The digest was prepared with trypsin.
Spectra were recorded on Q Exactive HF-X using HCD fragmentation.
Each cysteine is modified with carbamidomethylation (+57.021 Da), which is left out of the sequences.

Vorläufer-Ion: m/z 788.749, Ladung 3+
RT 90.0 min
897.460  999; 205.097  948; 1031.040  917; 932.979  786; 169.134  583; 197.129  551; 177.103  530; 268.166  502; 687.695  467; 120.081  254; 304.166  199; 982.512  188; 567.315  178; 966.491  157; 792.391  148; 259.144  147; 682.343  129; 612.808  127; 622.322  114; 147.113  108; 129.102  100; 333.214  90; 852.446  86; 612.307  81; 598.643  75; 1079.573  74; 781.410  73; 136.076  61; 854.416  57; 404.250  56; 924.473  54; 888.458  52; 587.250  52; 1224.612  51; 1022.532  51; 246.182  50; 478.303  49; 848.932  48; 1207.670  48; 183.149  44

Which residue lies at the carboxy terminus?
Lysine, symbol K.

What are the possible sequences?
GFVPVAPICTDKINAVDYASVK
Reliability: very high, 99%

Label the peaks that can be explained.
- 120.081: imm. F
- 129.102: y1-H2O
- 136.076: imm. Y
- 147.113: y1
- 169.134: VP-CO internal
- 177.103: a2
- 197.129: VP internal
- 205.097: b2
- 246.182: y2
- 268.166: PVA internal
- 304.166: b3
- 333.214: y3
- 404.250: y4
- 478.303: PVAPI internal
- 567.315: y5
- 587.250: PICTD internal
- 682.343: y6
- 687.695: y19+++
- 781.410: y7
- 792.391: y14++
- 848.932: y15++
- 852.446: y8
- 888.458: y16-H2O++
- 897.460: y16++
- 924.473: y17-NH3++
- 932.979: y17++
- 966.491: y9
- 982.512: y18++
- 1022.532: y19-NH3++
- 1031.040: y19++
- 1079.573: y10
- 1207.670: y11